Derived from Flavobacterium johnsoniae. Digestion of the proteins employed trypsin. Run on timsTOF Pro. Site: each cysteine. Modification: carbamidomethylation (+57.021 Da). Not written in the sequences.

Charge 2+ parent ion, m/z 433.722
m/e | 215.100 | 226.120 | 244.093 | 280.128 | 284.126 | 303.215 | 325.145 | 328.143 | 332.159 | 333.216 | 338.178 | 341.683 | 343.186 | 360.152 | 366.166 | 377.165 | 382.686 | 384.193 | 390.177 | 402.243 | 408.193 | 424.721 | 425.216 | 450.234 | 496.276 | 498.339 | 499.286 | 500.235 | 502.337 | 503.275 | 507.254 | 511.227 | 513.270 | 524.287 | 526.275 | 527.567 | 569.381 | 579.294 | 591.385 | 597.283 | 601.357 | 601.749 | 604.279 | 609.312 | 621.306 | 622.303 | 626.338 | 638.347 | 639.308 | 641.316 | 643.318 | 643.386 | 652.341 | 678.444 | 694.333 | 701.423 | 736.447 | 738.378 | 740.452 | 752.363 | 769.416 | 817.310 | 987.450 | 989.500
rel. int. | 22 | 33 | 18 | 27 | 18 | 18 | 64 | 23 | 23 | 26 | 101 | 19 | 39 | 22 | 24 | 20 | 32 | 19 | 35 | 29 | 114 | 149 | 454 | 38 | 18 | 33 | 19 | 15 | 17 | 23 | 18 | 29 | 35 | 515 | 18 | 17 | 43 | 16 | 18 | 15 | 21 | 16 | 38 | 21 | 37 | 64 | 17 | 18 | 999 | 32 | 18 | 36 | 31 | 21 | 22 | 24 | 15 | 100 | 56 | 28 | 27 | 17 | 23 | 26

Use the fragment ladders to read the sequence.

The precursor ion (m/z 433.722, charge 2+) has a neutral mass of 865.429 Da.

From a start of water plus a proton (19.018), the y ions read from the C-terminal end:
y2 338.178: +319.160 = tentatively R + Y, order unknown
y3 425.216: +87.038 = S
y4 524.287: +99.071 = V
y5 639.308: +115.021 = D
y6 738.378: +99.070 = V
MH+ minus the last y ion: 128.06 = Q

Together the steps give QVDVS{319.160}, with each open stretch written as its mass.

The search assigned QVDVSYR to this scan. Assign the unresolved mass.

319.160 = YR (calculated 319.164)
The whole peptide comes to 865.429 Da, against 865.429 measured.

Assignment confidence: 99%
Peaks accounted for: y2 338.178; y3 425.216; y4 524.287; y5 639.308; y6 738.378; y3-NH3 408.193; y4-NH3 507.254; y5-H2O 621.306; b3-H2O 325.145; precursor-H2O^2+ 424.721